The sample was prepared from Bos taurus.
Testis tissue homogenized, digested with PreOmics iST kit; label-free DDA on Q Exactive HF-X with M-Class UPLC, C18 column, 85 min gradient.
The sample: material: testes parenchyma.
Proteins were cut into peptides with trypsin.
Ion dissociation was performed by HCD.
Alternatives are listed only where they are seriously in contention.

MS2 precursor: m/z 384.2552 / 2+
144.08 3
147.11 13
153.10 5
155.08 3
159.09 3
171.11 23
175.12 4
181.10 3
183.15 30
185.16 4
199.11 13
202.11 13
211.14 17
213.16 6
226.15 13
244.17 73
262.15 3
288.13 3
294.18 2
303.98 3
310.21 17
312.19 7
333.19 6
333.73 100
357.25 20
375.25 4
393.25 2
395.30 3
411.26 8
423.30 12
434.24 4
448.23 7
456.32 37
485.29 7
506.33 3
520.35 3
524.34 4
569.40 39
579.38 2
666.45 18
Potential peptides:
1. TPIVLPK, very high
Theoretical neutral mass: 766.4953 Da
Mass error: +0.7 ppm
Cleavages seen: 6 of 6
Taxon: Bos taurus
Precursor neutral mass: 766.496 Da
Interpreted peaks:
  147.11 y1
  244.17 y2
  357.25 y3
  456.32 y4
  569.40 y5
  666.45 y6
  333.73 y6++
  199.11 b2
  312.19 b3
  411.26 b4
  524.34 b5
  226.15 y2-H2O
  181.10 b2-H2O
  294.18 b3-H2O
  393.25 b4-H2O
  506.33 b5-H2O
  171.11 a2
  375.25 p-H2O++
  183.15 internal-PI-CO
  185.16 internal-IV-CO
  211.14 internal-PI
  213.16 internal-IV
  310.21 internal-PIV
  423.30 internal-PIVL
  520.35 internal-PIVLP